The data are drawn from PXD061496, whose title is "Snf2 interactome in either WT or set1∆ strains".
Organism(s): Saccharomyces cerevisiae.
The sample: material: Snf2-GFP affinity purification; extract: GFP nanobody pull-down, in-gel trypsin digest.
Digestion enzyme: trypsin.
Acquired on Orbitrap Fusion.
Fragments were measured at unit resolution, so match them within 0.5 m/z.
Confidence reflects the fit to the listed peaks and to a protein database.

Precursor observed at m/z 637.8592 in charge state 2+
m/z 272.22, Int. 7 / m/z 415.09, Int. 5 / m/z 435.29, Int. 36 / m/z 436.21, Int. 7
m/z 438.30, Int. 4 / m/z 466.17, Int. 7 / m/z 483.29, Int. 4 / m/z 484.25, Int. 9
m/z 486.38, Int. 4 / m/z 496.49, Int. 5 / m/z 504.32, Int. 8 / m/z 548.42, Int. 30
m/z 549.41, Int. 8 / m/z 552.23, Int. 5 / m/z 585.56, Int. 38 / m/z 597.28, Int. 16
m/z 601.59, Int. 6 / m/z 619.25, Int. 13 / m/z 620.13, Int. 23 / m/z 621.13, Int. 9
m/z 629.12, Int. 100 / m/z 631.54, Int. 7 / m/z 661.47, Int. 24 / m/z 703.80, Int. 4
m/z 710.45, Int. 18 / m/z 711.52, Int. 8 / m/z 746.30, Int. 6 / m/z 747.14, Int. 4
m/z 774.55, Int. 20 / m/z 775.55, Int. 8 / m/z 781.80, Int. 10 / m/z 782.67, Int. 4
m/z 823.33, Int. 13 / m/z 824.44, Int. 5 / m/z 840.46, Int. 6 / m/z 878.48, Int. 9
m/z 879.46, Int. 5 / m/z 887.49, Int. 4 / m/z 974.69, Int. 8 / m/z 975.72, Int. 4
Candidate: QD[Carbamidomethyl]SILIIYPR
ID confidence: toss-up
Alternatives: [Carbamidomethyl]-QDSILIIYPR (long shot)
Measured neutral mass: 1273.704 Da
Ion assignments (best match):
y2 272.22
y3 435.29
y4 548.42
y5 661.47
y6 774.55
y7 887.49
y8 974.69
b7 840.46
b4-18 483.29
b4-17 484.25
b5-17 597.28
b6-17 710.45
p-18(2+) 629.12
y3 M+1 436.21
y4 M+1 549.41
b6-17 M+1 711.52
y6 M+1 775.55
y8 M+1 975.72